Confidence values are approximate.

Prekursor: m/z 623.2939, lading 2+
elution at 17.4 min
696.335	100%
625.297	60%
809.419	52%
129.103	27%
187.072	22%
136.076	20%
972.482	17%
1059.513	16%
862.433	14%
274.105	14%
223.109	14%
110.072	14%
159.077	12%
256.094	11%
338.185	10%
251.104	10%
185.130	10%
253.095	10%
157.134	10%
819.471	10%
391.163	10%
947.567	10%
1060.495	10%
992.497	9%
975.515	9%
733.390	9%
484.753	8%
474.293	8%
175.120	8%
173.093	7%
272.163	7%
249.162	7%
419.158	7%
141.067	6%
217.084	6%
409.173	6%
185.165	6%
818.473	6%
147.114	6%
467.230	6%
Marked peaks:
136.076 → immonium Y
157.134 → internal LA-CO
159.077 → a2
175.120 → y1
185.130 → internal LA
187.072 → b2
217.084 → internal ES
223.109 → internal SY-CO
251.104 → internal SY
256.094 → b3-H2O
274.105 → b3
338.185 → y2
419.158 → b4-H2O
467.230 → y3
625.297 → y5
696.335 → y6
809.419 → y7
972.482 → y8
1059.513 → y9
Potential peptides:
  GESYLAGTEYR (0.99)
Formula: C54H80N14O20 | Calculated monoisotopic mass: 1244.5673 Da | Mass error: +4.7 ppm | Cleavages seen: 8 of 10 | Source protein: Uncharacterized protein (DEACI_1334, A0A8S0XWF9) | Measured neutral mass: 1244.573 Da | Order taken from the database: G1-E2, G7-T8
Probable co-eluting peptide: TAVIEGDIATTR, 2+, precursor 623.84. Ions: b2 173.093, b3 272.163, y7 733.390, y8 862.433, y9 975.515

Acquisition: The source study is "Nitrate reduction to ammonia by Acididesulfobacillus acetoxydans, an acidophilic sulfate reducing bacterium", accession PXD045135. Species of origin: Acididesulfobacillus acetoxydans. Proteins were subjected to digestion with trypsin. Precursors were fragmented using HCD; instrument: Orbitrap Exploris 480.